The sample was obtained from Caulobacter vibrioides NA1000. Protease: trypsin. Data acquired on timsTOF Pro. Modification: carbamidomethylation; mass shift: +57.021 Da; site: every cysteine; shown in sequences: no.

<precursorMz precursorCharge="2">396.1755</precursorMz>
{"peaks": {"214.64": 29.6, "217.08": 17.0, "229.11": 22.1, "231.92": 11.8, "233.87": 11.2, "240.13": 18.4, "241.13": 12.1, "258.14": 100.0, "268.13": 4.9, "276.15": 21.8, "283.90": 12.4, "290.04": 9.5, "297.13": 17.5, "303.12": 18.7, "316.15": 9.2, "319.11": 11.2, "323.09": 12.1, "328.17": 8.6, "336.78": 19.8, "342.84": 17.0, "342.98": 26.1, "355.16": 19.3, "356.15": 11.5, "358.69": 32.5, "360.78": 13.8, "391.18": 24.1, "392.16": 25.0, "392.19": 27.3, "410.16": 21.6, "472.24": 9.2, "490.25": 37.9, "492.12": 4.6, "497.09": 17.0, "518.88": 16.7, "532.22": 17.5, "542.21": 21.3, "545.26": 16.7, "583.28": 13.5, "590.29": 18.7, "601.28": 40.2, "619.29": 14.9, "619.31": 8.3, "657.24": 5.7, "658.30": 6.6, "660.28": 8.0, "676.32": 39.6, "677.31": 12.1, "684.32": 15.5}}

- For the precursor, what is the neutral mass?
  Applying (m/z − 1.00728) × 2 yields 790.336 Da.

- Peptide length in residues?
  Number of residues: 7.

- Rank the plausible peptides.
  DGEVDEK - 99%

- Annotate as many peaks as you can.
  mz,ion
276.15,y2
391.18,y3
490.25,y4
619.29,y5
676.32,y6
258.14,y2-H2O
472.24,y4-H2O
601.28,y5-H2O
658.30,y6-H2O

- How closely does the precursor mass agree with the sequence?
  Since the calculated m/z is 396.1745, the error works out to +2.5 ppm.